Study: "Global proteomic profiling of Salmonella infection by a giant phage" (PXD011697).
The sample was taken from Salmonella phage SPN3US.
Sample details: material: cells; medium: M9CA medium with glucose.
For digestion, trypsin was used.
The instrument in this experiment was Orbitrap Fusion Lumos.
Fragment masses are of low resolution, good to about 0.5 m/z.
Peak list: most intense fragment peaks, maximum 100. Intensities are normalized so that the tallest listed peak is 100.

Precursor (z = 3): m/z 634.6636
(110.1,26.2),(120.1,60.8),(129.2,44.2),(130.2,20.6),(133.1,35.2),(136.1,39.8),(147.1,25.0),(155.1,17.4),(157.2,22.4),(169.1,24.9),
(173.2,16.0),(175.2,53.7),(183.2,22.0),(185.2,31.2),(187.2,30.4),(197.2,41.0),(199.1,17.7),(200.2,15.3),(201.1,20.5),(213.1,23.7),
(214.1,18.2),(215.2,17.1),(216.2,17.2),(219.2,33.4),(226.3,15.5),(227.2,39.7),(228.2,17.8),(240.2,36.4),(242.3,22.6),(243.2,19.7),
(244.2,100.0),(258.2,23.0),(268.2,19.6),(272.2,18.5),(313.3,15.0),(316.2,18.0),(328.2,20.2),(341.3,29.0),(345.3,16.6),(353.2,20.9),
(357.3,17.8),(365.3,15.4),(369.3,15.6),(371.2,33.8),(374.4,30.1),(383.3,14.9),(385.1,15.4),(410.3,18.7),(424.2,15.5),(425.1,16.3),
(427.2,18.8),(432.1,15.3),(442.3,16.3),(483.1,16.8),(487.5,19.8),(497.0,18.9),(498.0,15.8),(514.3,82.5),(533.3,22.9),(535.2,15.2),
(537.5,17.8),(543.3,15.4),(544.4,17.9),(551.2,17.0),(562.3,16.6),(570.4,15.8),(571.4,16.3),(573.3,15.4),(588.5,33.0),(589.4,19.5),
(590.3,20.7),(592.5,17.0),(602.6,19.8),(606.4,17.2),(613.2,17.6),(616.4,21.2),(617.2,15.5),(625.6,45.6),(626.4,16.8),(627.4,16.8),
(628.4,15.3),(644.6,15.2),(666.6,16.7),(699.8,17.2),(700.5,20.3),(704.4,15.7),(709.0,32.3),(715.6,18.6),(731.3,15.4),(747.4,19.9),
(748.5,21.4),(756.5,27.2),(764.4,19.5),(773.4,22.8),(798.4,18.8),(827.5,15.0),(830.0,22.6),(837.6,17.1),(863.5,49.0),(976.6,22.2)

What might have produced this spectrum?
DQLEQLAQLYADPNKR (99%)

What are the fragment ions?
136.1 imm. Y, 175.2 y_1, 216.2 a_2, 244.2 b_2, 357.3 b_3, 514.3 y_4, 588.5 y_10++, 700.5 y_6, 709.0 y_12++, 773.4 y_13++, 798.4 b_7, 830.0 y_14++, 863.5 y_7, 976.6 y_8

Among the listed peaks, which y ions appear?
y1, y4, y6, y7, y8, y10, y12, y13 and y14.

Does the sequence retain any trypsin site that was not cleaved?
Yes, 1: after K15.